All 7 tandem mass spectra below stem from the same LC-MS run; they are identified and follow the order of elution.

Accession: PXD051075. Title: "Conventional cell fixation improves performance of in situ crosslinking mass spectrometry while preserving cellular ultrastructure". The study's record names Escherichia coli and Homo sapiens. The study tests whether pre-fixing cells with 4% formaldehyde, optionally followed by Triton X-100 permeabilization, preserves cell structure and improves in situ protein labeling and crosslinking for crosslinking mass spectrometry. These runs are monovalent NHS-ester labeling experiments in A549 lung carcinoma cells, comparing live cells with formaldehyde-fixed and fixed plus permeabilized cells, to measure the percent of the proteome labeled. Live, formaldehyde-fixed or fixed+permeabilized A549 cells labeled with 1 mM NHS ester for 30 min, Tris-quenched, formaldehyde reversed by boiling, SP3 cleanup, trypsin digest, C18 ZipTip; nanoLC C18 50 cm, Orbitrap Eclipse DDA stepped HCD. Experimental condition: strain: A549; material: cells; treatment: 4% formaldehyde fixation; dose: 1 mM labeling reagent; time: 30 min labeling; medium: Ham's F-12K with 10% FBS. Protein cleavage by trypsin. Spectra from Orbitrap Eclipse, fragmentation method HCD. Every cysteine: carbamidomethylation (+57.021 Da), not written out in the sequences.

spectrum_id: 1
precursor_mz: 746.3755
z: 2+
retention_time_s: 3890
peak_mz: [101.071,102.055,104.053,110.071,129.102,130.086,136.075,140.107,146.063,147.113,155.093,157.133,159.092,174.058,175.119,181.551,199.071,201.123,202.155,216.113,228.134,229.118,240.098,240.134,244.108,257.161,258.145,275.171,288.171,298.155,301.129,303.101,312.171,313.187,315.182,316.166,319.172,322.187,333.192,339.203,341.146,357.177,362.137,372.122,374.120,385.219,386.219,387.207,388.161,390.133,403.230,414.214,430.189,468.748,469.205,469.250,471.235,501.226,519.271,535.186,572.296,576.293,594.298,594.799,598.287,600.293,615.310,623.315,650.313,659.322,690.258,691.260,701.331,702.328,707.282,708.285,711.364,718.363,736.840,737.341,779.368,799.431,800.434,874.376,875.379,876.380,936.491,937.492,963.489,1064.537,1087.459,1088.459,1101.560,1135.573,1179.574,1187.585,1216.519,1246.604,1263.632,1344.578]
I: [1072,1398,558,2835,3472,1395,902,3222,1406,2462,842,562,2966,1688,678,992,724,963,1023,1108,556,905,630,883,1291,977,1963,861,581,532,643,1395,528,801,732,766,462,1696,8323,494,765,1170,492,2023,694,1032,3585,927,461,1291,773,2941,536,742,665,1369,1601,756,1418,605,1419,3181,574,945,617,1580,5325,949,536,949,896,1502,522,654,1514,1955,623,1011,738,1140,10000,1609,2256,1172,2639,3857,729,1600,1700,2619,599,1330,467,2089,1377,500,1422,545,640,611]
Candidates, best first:
* VEQATK[Propionyl]PSFESGR 90%
Error: -0.1 ppm
Share of listed intensity explained: 19%
Backbone bonds with an ion: 7 of 12
Neutral mass: 1490.736 Da
Ions assigned: y7 779.37 | y9 1064.54 | y10 1135.57 | y8 963.49 | imm. E 102.06 | b3 357.18 | imm. Q 101.07 | a2 201.12 | y11-H2O^2 623.32 | b12^2 659.32 | b2 229.12 | y1 175.12 | y11 1263.63 | y11-NH3 1246.60 | b12-H2O^2 650.31 | y3 319.17

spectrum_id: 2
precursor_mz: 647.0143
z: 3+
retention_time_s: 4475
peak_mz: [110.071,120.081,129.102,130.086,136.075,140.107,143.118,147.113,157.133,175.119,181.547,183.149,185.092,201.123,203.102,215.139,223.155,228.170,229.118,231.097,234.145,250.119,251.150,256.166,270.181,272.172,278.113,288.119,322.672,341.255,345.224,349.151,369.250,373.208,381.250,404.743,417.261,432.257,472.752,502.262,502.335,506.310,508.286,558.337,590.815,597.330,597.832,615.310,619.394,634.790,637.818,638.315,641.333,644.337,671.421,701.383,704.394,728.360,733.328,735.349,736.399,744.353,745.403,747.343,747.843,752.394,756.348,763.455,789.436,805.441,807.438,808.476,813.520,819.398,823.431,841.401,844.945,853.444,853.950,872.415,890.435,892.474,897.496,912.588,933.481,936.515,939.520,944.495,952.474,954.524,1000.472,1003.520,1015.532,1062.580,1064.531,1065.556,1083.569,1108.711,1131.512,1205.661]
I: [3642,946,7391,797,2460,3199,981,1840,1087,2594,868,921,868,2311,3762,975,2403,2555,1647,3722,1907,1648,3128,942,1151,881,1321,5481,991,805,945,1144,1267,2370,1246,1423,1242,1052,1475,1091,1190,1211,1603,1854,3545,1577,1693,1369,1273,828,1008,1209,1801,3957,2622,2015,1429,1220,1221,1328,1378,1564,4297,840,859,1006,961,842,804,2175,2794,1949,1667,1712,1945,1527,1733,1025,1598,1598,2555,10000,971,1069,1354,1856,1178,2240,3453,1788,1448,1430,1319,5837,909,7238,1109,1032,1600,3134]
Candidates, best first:
* HLK[Propionyl]ALTSELANARDESK 90%
Error: +2.1 ppm
Share of listed intensity explained: 30%
Backbone bonds with an ion: 8 of 16
Neutral mass: 1938.021 Da
Ions assigned: y16-H2O^2 892.47 | y1-H2O 129.10 | y4-NH3^2 231.10 | imm. H 110.07 | b2 251.15 | y8 890.44 | a2 223.16 | int(ALTS) 373.21 | y2 234.15 | b8 936.52 | y1 147.11 | precursor-NH3^3 641.33 | y15^2 844.95 | y7 819.40 | b15^2 isotope 853.95 | y8-H2O 872.42 | y9 1003.52 | b5 619.39 | int(LK[Propionyl]A) 369.25 | b3-H2O 417.26 | b4 506.31 | y9^2 502.26 | b15^2 853.44 | y1-NH3 130.09

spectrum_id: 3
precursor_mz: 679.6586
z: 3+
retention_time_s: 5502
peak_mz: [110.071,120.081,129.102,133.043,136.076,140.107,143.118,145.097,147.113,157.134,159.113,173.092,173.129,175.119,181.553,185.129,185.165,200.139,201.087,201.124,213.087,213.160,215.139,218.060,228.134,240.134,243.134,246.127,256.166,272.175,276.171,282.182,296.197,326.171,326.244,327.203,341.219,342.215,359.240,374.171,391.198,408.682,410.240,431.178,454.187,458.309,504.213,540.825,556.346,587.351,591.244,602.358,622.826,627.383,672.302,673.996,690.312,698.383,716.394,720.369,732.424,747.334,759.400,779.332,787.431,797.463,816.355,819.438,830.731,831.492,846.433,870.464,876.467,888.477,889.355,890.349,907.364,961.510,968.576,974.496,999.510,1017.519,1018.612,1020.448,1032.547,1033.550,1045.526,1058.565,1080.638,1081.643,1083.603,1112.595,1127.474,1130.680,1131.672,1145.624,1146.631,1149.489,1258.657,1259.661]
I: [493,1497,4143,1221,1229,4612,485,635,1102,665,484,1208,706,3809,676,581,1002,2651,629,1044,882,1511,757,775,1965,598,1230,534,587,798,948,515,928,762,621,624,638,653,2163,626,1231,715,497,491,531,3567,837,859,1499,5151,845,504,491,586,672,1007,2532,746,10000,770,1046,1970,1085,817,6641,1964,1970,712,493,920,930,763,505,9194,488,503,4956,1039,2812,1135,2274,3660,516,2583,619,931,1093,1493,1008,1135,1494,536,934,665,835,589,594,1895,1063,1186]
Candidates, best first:
* KMEDSVGCLETAEEVK[Propionyl]R 90%
Error: -0.7 ppm
Share of listed intensity explained: 51%
Backbone bonds with an ion: 13 of 16
Neutral mass: 2035.954 Da
Ions assigned: y5 716.39 | y7 888.48 | y6 787.43 | y4 587.35 | b8 907.36 | y1 175.12 | y8 1017.52 | y3 458.31 | b9 1020.45 | b6 690.31 | y8-H2O 999.51 | y2 359.24 | b7 747.33 | b10 1149.49 | int(LE) 243.13 | imm. C(cam) 133.04 | int(TA) 173.09 | b5 591.24 | b4 504.21 | int(GC) 218.06 | y7-H2O 870.46 | int(LE-CO) 215.14 | y5-H2O 698.38 | b6-H2O 672.30 | y2-NH3 342.22 | int(TA-CO) 145.10 | int(AE) 201.09 | b7^2 374.17 | y9-H2O 1112.60 | b8^2 454.19 | int(EDSV) 431.18 | b8-H2O 889.36

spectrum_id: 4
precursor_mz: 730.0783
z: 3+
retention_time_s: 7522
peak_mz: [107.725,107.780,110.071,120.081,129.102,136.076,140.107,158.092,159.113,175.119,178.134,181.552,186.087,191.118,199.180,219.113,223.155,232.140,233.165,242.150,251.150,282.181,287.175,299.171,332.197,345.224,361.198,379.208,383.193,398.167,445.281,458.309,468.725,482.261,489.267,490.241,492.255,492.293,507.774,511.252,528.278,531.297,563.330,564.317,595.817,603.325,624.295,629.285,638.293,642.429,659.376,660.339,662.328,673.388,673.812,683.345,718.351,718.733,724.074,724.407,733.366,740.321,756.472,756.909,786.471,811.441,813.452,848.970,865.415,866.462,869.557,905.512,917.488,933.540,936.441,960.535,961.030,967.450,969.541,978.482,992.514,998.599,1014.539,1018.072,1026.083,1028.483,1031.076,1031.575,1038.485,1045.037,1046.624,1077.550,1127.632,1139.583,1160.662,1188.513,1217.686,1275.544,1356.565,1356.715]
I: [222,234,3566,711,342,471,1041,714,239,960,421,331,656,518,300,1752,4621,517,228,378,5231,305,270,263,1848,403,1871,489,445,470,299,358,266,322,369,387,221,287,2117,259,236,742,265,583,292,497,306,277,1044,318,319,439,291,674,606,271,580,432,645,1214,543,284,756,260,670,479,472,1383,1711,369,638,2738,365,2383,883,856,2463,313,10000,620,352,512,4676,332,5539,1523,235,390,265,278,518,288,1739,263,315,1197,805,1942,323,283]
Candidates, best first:
* HLQLAIRNDEELNK[Propionyl]LLGR 90%
Error: +0.3 ppm
Share of listed intensity explained: 54%
Backbone bonds with an ion: 16 of 17
Neutral mass: 2187.213 Da
Ions assigned: y16^2 969.54 | y17^2 1026.08 | b2 251.15 | a2 223.16 | imm. H 110.07 | y15^2 905.51 | y16-NH3^2 961.03 | b3-H2O 361.20 | y9 1127.63 | y14^2 848.97 | precursor-NH3^3 724.41 | y1 175.12 | y16-H2O^2 960.54 | y6 756.47 | b9^2 531.30 | y1-NH3 158.09 | precursor-H2O^3 724.07 | y7 869.56 | y2 232.14 | y8 998.60 | b3 379.21 | y13^2 813.45 | b11^2 660.34 | y3 345.22 | int(LQ) 242.15 | y4 458.31 | y5 642.43 | b10^2 595.82 | b4 492.29 | y11 1356.72 | b5 563.33 | int(NK[Propionyl]) 299.17 | y12^2 756.91

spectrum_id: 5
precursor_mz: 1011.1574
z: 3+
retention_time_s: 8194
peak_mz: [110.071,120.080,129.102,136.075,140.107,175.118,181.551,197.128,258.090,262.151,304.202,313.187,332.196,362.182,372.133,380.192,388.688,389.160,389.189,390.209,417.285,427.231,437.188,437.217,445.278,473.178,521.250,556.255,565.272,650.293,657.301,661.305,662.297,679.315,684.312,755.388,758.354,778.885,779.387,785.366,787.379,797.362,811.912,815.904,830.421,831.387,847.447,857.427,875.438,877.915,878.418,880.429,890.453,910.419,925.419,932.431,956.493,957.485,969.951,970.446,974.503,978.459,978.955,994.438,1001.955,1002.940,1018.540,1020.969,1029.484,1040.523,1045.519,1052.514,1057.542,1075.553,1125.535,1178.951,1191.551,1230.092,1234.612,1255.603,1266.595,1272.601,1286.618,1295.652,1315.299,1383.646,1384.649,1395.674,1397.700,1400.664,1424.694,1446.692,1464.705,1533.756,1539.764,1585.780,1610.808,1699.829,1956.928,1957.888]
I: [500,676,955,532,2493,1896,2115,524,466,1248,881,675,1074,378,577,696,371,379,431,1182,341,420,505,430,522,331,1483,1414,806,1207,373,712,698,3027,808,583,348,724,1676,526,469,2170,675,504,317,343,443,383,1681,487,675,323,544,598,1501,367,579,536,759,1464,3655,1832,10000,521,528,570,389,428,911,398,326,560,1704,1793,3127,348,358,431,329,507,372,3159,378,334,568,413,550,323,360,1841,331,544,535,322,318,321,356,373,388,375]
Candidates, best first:
* ELHGQNPVVTPCNK[Propionyl]QFLSQFEMQSR selected as M+1 90%
Share of listed intensity explained: 67%
Backbone bonds with an ion: 18 of 24
Neutral mass: 3030.450 Da (M+1 peak)
Ions assigned: y15^2 isotope 978.96 | b9 974.50 | y10 1272.60 | y9 1125.54 | b6 679.32 | y6 797.36 | y1 175.12 | y11 1400.66 | y15^2 978.46 | b10 1075.55 | b10-H2O 1057.54 | b8 875.44 | y7 925.42 | y4 521.25 | y15-NH3^2 isotope 970.45 | int(PCNK[Propionyl]) 556.26 | y2 262.15 | y5 650.29 | y3 390.21 | int(PCNK[Propionyl]Q) 684.31 | b5 565.27 | y15-NH3^2 969.95 | b6-H2O 661.31 | b3 380.19 | imm. F 120.08 | int(K[Propionyl]Q) 313.19 | b9-H2O 956.49 | int(PCN) 372.13 | y11-NH3 isotope 1384.65 | b9-NH3 957.49 | int(PV) 197.13 | y8-H2O 994.44 | b21^2 1255.60 | int(HGQN) 437.19 | b14^2 815.90 | imm. H 110.07 | int(PC) 258.09 | a8 847.45 | b7^2 isotope 389.19 | b4 437.22 | int(NK[Propionyl]Q) 427.23 | y11-NH3 1383.65 | b8-H2O 857.43 | b3-H2O 362.18 | b7^2 388.69 | b7-H2O 758.35 | int(PCNK[Propionyl]QF) 831.39 | int(TPCN) 473.18

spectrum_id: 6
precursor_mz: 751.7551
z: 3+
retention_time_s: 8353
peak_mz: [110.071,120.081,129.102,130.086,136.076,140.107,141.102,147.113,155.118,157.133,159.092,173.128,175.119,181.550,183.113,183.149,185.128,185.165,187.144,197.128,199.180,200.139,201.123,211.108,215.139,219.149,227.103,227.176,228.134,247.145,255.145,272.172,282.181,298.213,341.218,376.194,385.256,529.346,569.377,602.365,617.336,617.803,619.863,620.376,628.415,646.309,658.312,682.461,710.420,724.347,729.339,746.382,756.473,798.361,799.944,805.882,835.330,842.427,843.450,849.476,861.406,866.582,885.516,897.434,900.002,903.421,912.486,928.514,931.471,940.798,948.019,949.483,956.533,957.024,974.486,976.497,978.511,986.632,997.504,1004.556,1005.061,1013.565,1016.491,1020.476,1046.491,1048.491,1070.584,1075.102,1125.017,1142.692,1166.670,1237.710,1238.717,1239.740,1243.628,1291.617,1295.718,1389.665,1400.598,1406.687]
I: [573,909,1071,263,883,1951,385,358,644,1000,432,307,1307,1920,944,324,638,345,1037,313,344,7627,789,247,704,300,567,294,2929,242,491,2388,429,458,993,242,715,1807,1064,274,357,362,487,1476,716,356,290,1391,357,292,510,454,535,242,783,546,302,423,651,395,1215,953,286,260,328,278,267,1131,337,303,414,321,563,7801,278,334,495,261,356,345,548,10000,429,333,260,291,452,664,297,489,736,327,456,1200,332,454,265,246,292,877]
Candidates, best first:
* NILGGTVFREPIICK[Propionyl]NIPR 85%
Error: -1.3 ppm
Share of listed intensity explained: 53%
Backbone bonds with an ion: 13 of 18
Neutral mass: 2252.243 Da
Ions assigned: y17^2 1013.57 | y16^2 957.02 | a2 200.14 | b2 228.13 | y2 272.17 | y1 175.12 | y15^2 928.51 | b3 341.22 | int(TV-H2O) 183.11 | imm. F 120.08 | int(TV) 201.12 | y12^2 799.94 | y9 1166.67 | y3 385.26 | y6 843.45 | int(EP) 227.10 | y7 956.53 | y17-NH3^2 1005.06 | y2-NH3 255.15 | y16-H2O^2 948.02 | y13^2 849.48 | y17-H2O^2 1004.56 | int(IL-CO) 199.18 | y14^2 900.00 | int(TV-CO) 173.13 | int(VF-CO) 219.15 | int(IL) 227.18 | y10 1295.72 | b2-NH3 211.11 | int(VF) 247.15

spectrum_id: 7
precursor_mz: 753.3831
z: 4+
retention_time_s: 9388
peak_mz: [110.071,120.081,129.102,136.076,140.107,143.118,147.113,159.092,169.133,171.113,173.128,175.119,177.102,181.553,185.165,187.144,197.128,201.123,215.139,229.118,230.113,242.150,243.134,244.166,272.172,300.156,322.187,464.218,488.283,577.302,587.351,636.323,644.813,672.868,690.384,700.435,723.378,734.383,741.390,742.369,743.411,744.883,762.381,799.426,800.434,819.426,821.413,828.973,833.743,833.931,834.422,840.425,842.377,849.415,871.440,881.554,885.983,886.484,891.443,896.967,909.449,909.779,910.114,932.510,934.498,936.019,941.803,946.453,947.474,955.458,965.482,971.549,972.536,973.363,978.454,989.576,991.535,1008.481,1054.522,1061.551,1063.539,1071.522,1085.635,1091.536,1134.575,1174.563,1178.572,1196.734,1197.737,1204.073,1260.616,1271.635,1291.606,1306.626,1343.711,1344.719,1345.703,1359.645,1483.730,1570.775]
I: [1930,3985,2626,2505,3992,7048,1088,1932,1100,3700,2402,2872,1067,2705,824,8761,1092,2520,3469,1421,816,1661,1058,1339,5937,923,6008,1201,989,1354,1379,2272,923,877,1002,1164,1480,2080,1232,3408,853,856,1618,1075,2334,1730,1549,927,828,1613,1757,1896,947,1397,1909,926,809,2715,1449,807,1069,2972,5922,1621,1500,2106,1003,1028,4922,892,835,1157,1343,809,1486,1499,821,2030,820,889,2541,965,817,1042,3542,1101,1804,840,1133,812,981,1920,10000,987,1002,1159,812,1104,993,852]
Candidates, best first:
* AVIDLNNRWFN[Deamidated]GQPIHAELSPVTDFR 95%
Error: -2.1 ppm
Share of listed intensity explained: 34%
Backbone bonds with an ion: 15 of 25
Neutral mass: 3009.503 Da
Ions assigned: a2 143.12 | y2 322.19 | y23^3 isotope 910.11 | y24^3 947.47 | imm. F 120.08 | b2 171.11 | y10 1134.58 | y23^3 909.78 | y1 175.12 | y9 1063.54 | y11^2 636.32 | y6 734.38 | imm. W 159.09 | imm. H 110.07 | y11 1271.64 | y22^3 871.44 | y15^2 833.93 | y7 821.41 | y8 934.50 | y16^2 891.44 | y13^2 741.39 | b17-H2O^2 965.48 | y21^3 833.74